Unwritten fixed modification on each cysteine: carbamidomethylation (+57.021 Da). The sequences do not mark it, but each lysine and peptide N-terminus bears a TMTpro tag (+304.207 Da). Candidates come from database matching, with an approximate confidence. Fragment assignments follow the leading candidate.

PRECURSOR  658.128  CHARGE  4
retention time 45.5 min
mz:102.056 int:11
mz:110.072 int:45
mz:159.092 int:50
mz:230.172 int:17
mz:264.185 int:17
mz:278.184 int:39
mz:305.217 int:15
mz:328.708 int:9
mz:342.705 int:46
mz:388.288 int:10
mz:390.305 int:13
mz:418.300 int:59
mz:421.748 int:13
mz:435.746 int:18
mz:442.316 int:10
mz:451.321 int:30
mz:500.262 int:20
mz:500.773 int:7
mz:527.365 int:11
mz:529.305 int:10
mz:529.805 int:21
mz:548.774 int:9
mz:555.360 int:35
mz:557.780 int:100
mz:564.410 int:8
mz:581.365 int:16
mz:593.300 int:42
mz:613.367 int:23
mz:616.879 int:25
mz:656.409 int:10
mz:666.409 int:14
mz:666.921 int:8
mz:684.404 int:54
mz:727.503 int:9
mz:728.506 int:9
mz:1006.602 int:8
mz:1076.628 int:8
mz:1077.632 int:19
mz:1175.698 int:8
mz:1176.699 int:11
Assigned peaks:
451.321 → y1
442.316 → y2(2+)
581.365 → y4(2+)
616.879 → y5(2+)
666.409 → y6(2+)
418.300 → b1
555.360 → b2
278.184 → b2(2+)
684.404 → b3
342.705 → b3(2+)
435.746 → b4(2+)
500.262 → b5(2+)
557.780 → b6(2+)
593.300 → b7(2+)
548.774 → b6-H2O(2+)
390.305 → a1
527.365 → a2
656.409 → a3
102.056 → immonium E
110.072 → immonium H
159.092 → immonium W
305.217 → tag ion
Best candidate: LHEWEDALVAYDKK
Posterior probability: 99%
PTMs: only the fixed ones
Matched intensity: 76%
Backbone bonds with an ion: 12 of 13
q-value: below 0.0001
Protein match: Serine/threonine-protein kinase mTOR (Mtor, Q9JLN9)
Residues: 1453-1466
Protein's organism: Mus musculus

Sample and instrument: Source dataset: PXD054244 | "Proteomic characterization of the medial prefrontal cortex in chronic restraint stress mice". Source species: Mus musculus. The sample: material: medial prefrontal cortex. Enzyme used for proteolysis: trypsin. Measured on Orbitrap Fusion Lumos.